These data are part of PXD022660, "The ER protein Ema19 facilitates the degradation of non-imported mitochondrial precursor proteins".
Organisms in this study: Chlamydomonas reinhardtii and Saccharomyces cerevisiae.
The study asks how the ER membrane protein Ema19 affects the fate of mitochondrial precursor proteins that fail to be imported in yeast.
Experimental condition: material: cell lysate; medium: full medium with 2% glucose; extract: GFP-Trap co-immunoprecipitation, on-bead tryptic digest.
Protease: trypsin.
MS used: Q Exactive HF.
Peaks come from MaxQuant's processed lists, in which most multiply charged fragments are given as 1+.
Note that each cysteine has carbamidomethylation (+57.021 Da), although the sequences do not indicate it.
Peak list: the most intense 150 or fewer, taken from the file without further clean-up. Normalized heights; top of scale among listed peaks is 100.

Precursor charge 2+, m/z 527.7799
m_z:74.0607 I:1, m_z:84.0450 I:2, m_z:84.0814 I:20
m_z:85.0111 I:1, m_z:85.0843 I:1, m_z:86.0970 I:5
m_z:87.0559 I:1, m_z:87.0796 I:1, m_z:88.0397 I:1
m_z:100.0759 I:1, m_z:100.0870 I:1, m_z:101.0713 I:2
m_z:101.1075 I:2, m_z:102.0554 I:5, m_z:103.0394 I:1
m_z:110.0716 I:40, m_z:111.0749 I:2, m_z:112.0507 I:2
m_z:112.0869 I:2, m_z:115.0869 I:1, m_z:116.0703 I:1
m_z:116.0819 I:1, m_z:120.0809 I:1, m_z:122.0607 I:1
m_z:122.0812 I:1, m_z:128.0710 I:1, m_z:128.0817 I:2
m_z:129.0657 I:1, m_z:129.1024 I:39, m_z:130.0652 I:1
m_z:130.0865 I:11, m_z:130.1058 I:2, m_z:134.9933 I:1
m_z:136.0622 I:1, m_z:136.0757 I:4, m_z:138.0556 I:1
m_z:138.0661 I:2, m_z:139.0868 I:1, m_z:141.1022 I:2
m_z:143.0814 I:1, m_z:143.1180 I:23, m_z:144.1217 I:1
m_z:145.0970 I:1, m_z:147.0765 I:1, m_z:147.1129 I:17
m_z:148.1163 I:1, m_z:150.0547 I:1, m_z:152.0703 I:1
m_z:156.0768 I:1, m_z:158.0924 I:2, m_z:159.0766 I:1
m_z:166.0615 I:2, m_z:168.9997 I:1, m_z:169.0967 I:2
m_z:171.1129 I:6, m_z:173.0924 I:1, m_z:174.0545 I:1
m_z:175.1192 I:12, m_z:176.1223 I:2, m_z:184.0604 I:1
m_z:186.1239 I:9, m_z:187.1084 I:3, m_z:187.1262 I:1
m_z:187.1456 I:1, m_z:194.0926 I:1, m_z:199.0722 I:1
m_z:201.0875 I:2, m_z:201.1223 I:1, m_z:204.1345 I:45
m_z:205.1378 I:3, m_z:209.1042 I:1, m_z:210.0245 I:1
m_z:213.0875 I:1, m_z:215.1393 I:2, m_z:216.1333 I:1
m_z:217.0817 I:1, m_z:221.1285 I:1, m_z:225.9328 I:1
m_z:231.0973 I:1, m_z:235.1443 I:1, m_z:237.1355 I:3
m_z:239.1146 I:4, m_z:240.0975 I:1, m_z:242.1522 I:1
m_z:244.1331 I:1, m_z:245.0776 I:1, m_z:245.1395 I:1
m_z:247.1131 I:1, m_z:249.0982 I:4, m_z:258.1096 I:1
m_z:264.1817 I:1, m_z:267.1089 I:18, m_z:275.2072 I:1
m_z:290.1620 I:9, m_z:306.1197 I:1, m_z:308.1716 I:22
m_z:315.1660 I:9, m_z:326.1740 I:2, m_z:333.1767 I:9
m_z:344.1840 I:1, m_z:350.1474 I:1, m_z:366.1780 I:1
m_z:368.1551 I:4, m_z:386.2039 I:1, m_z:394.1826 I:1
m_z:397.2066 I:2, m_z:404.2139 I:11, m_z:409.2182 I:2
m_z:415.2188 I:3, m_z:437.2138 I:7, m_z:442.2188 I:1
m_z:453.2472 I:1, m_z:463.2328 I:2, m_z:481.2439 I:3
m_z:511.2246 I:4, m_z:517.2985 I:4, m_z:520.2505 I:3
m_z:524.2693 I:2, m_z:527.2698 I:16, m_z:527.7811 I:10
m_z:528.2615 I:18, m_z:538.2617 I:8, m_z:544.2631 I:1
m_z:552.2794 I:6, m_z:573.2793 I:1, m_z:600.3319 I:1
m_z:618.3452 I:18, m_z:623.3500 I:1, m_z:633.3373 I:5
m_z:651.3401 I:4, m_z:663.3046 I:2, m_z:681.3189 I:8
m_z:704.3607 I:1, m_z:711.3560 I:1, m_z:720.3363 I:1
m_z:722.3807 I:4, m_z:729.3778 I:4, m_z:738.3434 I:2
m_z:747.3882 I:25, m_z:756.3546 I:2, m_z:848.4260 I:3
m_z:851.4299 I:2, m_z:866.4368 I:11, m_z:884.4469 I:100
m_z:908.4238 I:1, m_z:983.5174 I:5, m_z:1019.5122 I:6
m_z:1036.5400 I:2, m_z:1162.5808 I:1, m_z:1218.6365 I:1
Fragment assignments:
| m/z | ion |
|---|---|
| 74.0607 | T immonium |
| 84.0450 | E-H2O immonium |
| 84.0814 | K-NH3 immonium |
| 85.0843 | K-NH3 immonium 13C |
| 86.0970 | L/I immonium |
| 101.1075 | K immonium |
| 102.0554 | E immonium |
| 110.0716 | H immonium |
| 111.0749 | H immonium 13C |
| 129.1024 | y1-H2O |
| 130.0865 | y1-NH3 |
| 130.1058 | y1-H2O 13C |
| 143.1180 | a2 |
| 144.1217 | a2 13C |
| 147.1129 | y1 |
| 148.1163 | y1 13C |
| 171.1129 | b2 |
| 173.0924 | internal AE-CO |
| 186.1239 | y2-H2O |
| 187.1084 | y2-NH3 |
| 187.1262 | y2-H2O 13C |
| 187.1456 | internal TI-CO |
| 201.0875 | internal AE |
| 204.1345 | y2 |
| 205.1378 | y2 13C |
| 213.0875 | internal ET-H2O |
| 215.1393 | internal TI |
| 231.0973 | internal ET |
| 237.1355 | internal VH |
| 239.1146 | internal HE-CO |
| 240.0975 | internal AEG-H2O |
| 249.0982 | internal HE-H2O |
| 258.1096 | internal AEG |
| 267.1089 | internal HE |
| 290.1620 | b3-H2O |
| 308.1716 | b3 |
| 315.1660 | y3-H2O |
| 326.1740 | b6^2 |
| 333.1767 | y3 |
| 344.1840 | internal ETI |
| 350.1474 | internal HET-H2O |
| 366.1780 | internal VHE |
| 368.1551 | internal HET |
| 386.2039 | y4-H2O |
| 404.2139 | y4 |
| 409.2182 | a4 |
| 415.2188 | internal ETIA |
| 437.2138 | b4 |
| 481.2439 | internal HETI |
| 517.2985 | y5 |
| 520.2505 | b5-H2O |
| 527.7811 | precursor^2 |
| 538.2617 | b5 |
| 600.3319 | y6-H2O |
| 618.3452 | y6 |
| 623.3500 | a6 |
| 633.3373 | b6-H2O |
| 651.3401 | b6 |
| 722.3807 | b7 |
| 729.3778 | y7-H2O |
| 747.3882 | y7 |
| 851.4299 | b8 |
| 866.4368 | y8-H2O |
| 884.4469 | y8 |
| 983.5174 | y9 |
Ranked matches:
  AVHETIAEGK - almost certain, 99%
Matched intensity: 78%
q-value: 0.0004
From protein: Isocitrate dehydrogenase [NAD] subunit 1, mitochondrial (IDH1, P28834)
Taxon: Saccharomyces cerevisiae
Observed mass: 1053.545 Da
Order not fixed by the main ion series: none